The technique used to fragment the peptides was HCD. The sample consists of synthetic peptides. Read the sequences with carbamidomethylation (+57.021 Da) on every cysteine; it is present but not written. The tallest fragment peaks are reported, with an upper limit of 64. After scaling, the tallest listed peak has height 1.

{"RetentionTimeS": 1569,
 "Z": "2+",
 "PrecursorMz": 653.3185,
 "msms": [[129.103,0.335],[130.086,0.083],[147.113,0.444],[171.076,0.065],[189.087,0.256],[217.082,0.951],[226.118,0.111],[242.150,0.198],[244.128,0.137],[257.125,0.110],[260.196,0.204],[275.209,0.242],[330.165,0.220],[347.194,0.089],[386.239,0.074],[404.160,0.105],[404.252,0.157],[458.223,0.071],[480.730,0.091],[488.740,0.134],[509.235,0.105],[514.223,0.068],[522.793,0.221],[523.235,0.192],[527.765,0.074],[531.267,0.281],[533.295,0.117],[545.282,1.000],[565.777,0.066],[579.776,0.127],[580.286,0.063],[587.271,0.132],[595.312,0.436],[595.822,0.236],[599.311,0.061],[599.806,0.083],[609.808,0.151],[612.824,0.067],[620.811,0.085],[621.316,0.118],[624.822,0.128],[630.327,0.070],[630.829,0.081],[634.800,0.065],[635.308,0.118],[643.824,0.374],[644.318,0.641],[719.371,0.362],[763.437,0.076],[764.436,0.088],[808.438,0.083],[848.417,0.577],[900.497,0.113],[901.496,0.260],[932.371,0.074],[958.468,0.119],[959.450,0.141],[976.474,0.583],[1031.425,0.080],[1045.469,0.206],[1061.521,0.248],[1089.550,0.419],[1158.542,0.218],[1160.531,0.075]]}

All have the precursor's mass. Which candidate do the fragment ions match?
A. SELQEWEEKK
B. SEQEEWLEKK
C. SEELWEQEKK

Best fit: A

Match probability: 99%
Assigned peaks: 147.113 = y1+; 275.209 = y2+; 404.252 = y3+; 533.295 = y4+; 719.371 = y5+; 848.417 = y6+; 976.474 = y7+; 488.740 = y7++; 1089.550 = y8+; 545.282 = y8++; 609.808 = y9++; 217.082 = b2+; 330.165 = b3+; 458.223 = b4+; 587.271 = b5+; 1031.425 = b8+; 129.103 = y1-H2O+; 130.086 = y1-NH3+; 386.239 = y3-H2O+; 958.468 = y7-H2O+; 959.450 = y7-NH3+; 189.087 = a2+; 644.318 = parent-H2O++; 242.150 = int LQ